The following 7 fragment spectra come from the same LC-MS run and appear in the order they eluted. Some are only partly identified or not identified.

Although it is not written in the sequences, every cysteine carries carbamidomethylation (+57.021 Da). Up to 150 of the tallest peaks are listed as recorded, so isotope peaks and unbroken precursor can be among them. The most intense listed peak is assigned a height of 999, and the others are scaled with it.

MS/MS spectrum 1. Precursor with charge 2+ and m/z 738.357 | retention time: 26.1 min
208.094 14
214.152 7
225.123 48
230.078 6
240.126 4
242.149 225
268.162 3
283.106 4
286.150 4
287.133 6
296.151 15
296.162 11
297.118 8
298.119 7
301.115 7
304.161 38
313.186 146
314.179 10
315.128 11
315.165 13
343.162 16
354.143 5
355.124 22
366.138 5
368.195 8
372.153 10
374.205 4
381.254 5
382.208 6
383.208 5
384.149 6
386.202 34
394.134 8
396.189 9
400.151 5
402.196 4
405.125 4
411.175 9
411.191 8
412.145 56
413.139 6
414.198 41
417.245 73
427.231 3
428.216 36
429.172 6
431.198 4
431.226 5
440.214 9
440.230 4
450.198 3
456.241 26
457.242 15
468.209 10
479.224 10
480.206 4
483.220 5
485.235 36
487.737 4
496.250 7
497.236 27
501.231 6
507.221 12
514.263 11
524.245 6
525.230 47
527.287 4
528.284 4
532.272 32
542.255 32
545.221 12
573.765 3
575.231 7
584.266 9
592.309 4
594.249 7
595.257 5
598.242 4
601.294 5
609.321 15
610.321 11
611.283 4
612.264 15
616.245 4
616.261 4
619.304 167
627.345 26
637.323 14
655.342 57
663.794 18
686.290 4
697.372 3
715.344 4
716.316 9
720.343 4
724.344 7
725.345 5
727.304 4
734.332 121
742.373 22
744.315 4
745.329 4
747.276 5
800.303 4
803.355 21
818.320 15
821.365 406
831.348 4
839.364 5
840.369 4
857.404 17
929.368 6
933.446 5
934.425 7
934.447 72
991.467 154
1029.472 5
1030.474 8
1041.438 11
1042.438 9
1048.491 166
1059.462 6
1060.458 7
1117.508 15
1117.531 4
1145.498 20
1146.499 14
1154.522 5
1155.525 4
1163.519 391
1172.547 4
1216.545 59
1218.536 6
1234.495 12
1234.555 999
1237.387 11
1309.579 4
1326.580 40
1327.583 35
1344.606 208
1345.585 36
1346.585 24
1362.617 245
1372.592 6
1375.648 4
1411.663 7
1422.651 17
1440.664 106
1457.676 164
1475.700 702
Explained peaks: 304.161 y2, 417.245 y3, 532.272 y4, 619.304 y5, 734.332 y6, 821.365 y7, 411.191 y7^2, 934.447 y8, 991.467 y9, 1048.491 y10, 1163.519 y11, 1234.555 y12, 1362.617 y13, 242.149 b2, 313.186 b3, 428.216 b4, 485.235 b5, 542.255 b6, 655.342 b7, 742.373 b8, 857.404 b9, 1059.462 b11, 1172.547 b12, 286.150 y2-H2O, 287.133 y2-NH3, 514.263 y4-H2O, 601.294 y5-H2O, 716.316 y6-H2O, 803.355 y7-H2O, 1030.474 y10-H2O, 1145.498 y11-H2O, 1216.545 y12-H2O, 1344.606 y13-H2O, 1345.585 y13-NH3, 225.123 b2-NH3, 296.162 b3-NH3, 468.209 b5-NH3, 524.245 b6-H2O, 525.230 b6-NH3, 637.323 b7-H2O, 1041.438 b11-H2O, 1154.522 b12-H2O, 214.152 a2, 457.242 a5, 627.345 a7, 1475.700 parent, 230.078 N[Deamidated]GG internal, 301.115 AN[Deamidated]GG internal, 315.128 QAN[Deamidated] internal, 315.165 GGLS internal, 343.162 N[Deamidated]GGL internal, 372.153 QAN[Deamidated]G internal, 405.125 SDSD internal, 1042.438 b11-H2O M+1, 1060.458 b11 M+1, 1146.499 y11-H2O M+1, 1155.525 b12-H2O M+1, 1346.585 y13-NH3 M+1
Proposed peptide: IQAN[Deamidated]GGLSDSDIER - 0.99
Modified residues: deamidation on N4
Calculated mass: 1474.6900 Da

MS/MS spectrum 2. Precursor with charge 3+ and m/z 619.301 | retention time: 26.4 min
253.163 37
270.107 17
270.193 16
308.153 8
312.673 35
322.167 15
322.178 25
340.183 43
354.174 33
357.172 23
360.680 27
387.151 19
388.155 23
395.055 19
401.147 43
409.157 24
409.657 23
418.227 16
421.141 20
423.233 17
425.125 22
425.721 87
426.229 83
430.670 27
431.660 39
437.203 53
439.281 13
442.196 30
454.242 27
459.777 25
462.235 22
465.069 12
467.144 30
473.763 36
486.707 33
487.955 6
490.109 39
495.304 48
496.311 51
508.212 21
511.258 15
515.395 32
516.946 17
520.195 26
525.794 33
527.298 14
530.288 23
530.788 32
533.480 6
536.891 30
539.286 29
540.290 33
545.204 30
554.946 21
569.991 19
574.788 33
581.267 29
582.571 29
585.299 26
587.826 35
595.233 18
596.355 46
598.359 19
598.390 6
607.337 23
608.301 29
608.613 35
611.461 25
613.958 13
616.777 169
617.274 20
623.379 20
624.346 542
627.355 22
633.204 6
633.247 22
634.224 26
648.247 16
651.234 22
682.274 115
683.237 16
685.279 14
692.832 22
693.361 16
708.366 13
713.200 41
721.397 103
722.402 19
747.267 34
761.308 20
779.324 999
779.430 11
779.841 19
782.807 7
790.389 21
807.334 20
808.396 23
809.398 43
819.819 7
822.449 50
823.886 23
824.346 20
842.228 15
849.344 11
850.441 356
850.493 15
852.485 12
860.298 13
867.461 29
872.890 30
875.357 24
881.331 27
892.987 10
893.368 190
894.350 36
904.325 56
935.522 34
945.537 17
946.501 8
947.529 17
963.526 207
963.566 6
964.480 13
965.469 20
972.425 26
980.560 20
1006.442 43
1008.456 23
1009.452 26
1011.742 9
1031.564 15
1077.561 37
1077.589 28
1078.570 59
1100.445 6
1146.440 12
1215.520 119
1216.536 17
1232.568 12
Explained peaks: 508.212 y4, 595.233 y5, 682.274 y6, 779.324 y7, 893.368 y8, 1006.442 y9, 1232.568 y11, 616.777 y11^2, 270.193 b2, 495.304 b5, 624.346 b6, 312.673 b6^2, 721.397 b7, 850.441 b8, 425.721 b8^2, 963.526 b9, 1077.561 b10, 539.286 b10^2, 761.308 y7-H2O, 875.357 y8-H2O, 1215.520 y11-NH3, 253.163 b2-NH3, 946.501 b9-NH3, 530.288 b10-H2O^2, 596.355 a6, 822.449 a8, 387.151 PSSD internal, 421.141 SSDM internal, 617.274 y11^2 M+1, 722.402 b7 M+1
Proposed peptide: LRPAGQ[Deamidated]PELNPSSDMDK - 0.99
Modified residues: deamidation on Q6
Calculated mass: 1854.8782 Da

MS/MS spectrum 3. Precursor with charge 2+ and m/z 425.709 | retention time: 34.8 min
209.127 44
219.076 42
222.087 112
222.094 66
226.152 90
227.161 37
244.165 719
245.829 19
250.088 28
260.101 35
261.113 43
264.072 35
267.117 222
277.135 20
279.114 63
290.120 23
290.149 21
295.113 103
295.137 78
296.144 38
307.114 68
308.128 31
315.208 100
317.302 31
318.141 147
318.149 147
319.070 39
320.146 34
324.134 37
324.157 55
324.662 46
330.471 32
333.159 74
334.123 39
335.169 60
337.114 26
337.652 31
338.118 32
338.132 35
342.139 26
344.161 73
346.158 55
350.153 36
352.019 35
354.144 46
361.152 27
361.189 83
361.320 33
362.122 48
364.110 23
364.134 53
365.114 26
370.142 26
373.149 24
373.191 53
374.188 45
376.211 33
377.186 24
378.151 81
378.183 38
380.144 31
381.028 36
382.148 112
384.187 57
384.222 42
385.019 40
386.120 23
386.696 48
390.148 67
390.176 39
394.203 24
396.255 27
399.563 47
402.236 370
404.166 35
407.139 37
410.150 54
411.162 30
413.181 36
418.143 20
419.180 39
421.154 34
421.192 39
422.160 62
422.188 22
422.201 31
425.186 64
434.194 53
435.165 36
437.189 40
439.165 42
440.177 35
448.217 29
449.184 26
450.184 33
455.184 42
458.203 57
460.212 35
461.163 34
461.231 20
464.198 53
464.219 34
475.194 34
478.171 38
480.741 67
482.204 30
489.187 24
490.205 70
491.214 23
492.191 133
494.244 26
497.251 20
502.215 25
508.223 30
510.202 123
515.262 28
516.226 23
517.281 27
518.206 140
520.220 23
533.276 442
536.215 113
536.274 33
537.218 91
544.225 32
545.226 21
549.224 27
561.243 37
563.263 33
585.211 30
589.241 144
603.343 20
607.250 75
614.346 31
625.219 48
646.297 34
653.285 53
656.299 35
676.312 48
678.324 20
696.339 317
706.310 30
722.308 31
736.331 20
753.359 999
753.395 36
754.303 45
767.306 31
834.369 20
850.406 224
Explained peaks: 244.165 y2, 315.208 y3, 402.236 y4, 533.276 y5, 696.339 y6, 753.359 y7, 377.186 y7^2, 318.149 b3, 449.184 b4, 536.215 b5, 607.250 b6, 384.222 y4-H2O, 515.262 y5-H2O, 678.324 y6-H2O, 736.331 y7-NH3, 518.206 b5-H2O, 589.241 b6-H2O, 290.149 a3, 421.192 a4, 508.223 a5, 267.117 YM-CO internal, 290.120 MSA internal, 295.113 YM internal, 439.165 GYMS internal
Proposed peptide: PGYMSAPK - 0.99
Modified residues: none
Calculated mass: 849.4055 Da
Termini: one end was not made by the enzyme

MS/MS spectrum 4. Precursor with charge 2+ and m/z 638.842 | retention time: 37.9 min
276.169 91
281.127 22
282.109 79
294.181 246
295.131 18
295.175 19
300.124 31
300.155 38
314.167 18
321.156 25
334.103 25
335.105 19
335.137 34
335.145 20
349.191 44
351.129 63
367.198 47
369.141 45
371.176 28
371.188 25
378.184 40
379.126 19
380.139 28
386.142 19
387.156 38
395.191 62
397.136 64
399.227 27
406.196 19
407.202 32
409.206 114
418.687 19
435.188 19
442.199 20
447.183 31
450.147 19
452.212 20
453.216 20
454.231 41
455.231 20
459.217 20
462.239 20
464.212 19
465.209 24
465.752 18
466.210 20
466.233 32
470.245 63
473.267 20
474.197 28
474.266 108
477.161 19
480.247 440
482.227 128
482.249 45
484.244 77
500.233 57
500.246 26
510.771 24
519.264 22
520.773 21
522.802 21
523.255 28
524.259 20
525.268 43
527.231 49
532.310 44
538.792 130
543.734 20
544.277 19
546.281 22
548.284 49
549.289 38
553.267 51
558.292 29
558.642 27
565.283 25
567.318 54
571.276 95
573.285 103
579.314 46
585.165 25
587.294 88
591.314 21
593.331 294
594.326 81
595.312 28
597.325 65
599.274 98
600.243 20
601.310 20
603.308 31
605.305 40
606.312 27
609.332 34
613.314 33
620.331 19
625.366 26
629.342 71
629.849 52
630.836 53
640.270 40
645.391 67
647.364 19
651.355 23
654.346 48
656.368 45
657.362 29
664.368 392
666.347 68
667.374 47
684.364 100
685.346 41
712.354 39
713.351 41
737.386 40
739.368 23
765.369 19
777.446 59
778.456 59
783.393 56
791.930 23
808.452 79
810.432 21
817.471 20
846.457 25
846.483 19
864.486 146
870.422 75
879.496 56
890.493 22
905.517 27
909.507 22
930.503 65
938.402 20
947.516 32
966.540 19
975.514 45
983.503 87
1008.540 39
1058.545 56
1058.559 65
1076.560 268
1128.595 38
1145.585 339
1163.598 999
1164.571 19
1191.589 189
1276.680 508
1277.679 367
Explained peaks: 294.181 y2, 409.206 y3, 480.247 y4, 593.331 y5, 664.368 y6, 777.446 y7, 864.486 y8, 947.516 y9, 474.266 y9^2, 1076.560 y10, 538.792 y10^2, 1163.598 y11, 500.233 b5, 613.314 b6, 684.364 b7, 983.503 b10, 276.169 y2-H2O, 462.239 y4-H2O, 846.457 y8-H2O, 930.503 y9-NH3, 465.752 y9-NH3^2, 1058.545 y10-H2O, 1145.585 y11-H2O, 573.285 y11-H2O^2, 395.191 b4-H2O, 482.227 b5-H2O, 595.312 b6-H2O, 666.347 b7-H2O, 1276.680 parent, 300.155 LAD internal, 778.456 y7 M+1, 1277.679 parent M+1
Proposed peptide: ISET[Dehydrated]SLALADFK - 0.80; or ISE[Dehydrated]TSLALADFK - 0.10
The peaks do not settle the modification site.

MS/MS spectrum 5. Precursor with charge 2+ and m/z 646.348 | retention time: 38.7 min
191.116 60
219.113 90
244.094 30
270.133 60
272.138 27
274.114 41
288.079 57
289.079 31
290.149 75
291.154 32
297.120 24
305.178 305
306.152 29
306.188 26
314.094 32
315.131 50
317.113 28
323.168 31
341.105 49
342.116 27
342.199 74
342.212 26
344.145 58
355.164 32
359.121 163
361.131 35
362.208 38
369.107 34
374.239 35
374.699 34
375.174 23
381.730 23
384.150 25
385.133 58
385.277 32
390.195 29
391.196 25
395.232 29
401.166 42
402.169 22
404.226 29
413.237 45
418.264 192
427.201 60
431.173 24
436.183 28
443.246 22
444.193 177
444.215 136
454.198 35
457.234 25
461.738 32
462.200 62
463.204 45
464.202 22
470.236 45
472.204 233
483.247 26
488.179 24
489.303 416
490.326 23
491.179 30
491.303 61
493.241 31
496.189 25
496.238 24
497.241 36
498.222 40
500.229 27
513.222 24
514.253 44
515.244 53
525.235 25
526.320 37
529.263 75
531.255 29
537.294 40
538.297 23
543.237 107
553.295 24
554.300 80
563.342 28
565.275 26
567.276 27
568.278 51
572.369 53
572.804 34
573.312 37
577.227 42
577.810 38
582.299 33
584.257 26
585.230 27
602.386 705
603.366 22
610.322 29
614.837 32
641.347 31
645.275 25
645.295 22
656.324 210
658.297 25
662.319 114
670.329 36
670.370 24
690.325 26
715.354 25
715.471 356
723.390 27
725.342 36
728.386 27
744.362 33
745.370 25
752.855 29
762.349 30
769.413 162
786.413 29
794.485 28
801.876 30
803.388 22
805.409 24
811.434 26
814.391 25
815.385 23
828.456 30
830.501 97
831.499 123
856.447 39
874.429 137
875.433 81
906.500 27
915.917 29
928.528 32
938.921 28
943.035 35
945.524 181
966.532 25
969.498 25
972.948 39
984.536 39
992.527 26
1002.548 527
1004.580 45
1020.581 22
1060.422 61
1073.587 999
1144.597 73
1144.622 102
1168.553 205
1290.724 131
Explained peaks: 305.178 y3, 418.264 y4, 489.303 y5, 602.386 y6, 715.471 y7, 830.501 y8, 945.524 y9, 1002.548 y10, 1073.587 y11, 537.294 y11^2, 1144.622 y12, 219.113 b2, 290.149 b3, 462.200 b5, 577.227 b6, 803.388 b8, 874.429 b9, 984.536 y10-H2O, 272.138 b3-H2O, 444.193 b5-H2O, 969.498 b10-H2O, 191.116 a2, 244.094 AGD internal, 315.131 AAGD internal, 344.145 DDI internal, 359.121 AGDD internal, 401.166 GDDI internal, 413.237 DILA internal, 291.154 b3 M+1, 402.169 GDDI internal M+1, 875.433 b9 M+1
Proposed peptide: FAAGDDILALSAK - 0.99
Modified residues: none
Calculated mass: 1290.6820 Da
Termini: one end was not made by the enzyme

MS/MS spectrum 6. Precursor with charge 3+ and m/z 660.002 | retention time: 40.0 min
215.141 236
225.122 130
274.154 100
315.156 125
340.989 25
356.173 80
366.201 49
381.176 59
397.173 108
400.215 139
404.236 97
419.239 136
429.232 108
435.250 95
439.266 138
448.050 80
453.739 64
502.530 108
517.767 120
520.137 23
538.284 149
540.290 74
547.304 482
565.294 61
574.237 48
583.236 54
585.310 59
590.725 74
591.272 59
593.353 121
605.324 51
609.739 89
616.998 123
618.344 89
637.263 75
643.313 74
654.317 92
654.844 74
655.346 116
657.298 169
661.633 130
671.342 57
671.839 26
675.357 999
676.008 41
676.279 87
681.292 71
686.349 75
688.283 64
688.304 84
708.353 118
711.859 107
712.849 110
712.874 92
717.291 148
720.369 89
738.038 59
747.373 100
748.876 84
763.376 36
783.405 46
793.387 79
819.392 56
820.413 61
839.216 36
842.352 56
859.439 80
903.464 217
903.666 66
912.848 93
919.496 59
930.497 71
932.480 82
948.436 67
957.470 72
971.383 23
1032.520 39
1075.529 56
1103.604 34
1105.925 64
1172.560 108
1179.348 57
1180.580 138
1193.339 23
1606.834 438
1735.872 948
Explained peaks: 419.239 y3, 547.304 y4, 274.154 y4^2, 618.344 y5, 675.357 y6, 903.464 y8, 1032.520 y9, 711.859 y12^2, 747.373 y13^2, 1606.834 y14, 1735.872 y15, 400.215 b7^2, 1075.529 b9, 859.439 y15-H2O^2, 225.122 b2-H2O, 538.284 b5-H2O, 1172.560 b10-H2O, 643.313 b11-H2O^2, 215.141 a2, 654.317 parent-NH3^3
Proposed peptide: EIELADKFEN[Deamidated]LGAQMIR - 0.98
Modified residues: deamidation on N10
Calculated mass: 1976.9877 Da

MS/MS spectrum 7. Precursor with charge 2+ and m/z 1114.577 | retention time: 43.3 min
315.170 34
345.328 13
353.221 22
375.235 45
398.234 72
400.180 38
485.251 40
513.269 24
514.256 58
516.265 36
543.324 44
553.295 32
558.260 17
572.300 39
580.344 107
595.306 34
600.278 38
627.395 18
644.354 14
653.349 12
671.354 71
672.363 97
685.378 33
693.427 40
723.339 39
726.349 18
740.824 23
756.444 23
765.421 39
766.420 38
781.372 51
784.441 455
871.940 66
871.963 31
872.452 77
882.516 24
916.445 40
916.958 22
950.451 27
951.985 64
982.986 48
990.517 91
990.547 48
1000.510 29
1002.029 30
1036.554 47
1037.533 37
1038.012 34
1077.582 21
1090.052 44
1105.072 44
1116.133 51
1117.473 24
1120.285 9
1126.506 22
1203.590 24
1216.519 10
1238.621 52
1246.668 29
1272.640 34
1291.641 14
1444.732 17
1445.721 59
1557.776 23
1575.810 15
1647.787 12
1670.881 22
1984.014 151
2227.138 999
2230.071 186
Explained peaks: 595.306 y5, 765.421 y7, 990.517 y10, 1444.732 y15, 1557.776 y16, 1670.881 y17, 398.234 b5, 558.260 b6, 671.354 b7, 784.441 b8, 1238.621 b13, 1272.640 y13-H2O, 653.349 b7-H2O, 1445.721 b16-H2O, 756.444 a8, 766.420 y7 M+1
Proposed peptide: VGGLACILPGN[Deamidated]ANPGAGLDAYVK - 0.45; or VGGLACILPGNAN[Deamidated]PGAGLDAYVK - 0.30; or none of these - 0.25
The peaks do not settle the modification site.

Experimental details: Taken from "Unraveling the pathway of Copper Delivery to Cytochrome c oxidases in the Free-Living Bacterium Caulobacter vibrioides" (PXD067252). The analysed material came from Caulobacter vibrioides NA1000. Experimental condition: strain: NA1000; material: whole cells. The protein sample was treated with trypsin for digestion. Source instrument: timsTOF Pro.